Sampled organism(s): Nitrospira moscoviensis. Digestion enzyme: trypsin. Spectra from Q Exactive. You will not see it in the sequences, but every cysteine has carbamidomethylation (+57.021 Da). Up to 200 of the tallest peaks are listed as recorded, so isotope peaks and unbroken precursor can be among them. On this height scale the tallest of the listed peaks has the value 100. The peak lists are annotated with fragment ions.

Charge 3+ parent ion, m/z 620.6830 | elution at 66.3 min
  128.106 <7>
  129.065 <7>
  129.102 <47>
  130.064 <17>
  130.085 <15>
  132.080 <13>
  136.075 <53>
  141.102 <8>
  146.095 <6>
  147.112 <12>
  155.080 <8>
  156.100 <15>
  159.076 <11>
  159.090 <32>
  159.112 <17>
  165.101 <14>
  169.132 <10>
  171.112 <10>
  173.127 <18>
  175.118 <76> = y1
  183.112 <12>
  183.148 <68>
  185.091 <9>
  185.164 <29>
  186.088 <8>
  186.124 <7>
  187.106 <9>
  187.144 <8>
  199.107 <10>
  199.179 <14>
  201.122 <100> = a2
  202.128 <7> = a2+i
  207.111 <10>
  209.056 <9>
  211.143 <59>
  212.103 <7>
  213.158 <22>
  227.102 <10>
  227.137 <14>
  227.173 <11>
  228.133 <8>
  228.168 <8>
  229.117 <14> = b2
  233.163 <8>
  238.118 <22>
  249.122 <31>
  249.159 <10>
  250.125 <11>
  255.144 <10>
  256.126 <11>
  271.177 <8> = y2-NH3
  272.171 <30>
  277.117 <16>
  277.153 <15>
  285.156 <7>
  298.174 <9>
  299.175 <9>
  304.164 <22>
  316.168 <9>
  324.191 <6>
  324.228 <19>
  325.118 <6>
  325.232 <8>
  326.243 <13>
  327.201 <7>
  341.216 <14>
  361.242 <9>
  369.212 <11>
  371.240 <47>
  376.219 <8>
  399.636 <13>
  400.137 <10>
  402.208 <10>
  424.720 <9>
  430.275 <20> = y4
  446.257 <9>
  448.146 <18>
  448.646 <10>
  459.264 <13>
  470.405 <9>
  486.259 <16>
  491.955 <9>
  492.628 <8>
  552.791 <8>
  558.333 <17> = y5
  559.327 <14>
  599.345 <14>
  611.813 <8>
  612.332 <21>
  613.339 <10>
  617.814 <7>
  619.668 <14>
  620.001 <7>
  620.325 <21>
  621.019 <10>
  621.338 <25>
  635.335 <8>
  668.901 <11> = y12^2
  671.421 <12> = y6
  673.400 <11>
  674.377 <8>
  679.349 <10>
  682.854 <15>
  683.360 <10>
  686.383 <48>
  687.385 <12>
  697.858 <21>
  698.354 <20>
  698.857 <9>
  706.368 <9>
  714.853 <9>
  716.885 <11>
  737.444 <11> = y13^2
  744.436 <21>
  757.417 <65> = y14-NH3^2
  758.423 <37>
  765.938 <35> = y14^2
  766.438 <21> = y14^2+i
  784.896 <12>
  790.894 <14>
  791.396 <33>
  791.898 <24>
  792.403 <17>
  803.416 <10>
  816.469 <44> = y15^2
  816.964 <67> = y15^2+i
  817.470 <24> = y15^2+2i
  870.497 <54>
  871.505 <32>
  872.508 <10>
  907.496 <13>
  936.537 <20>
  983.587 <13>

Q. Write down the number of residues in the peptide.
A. Residue count: 17.

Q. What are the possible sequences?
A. {"DITGHERPIGILQAALR": "very strong, 99%"}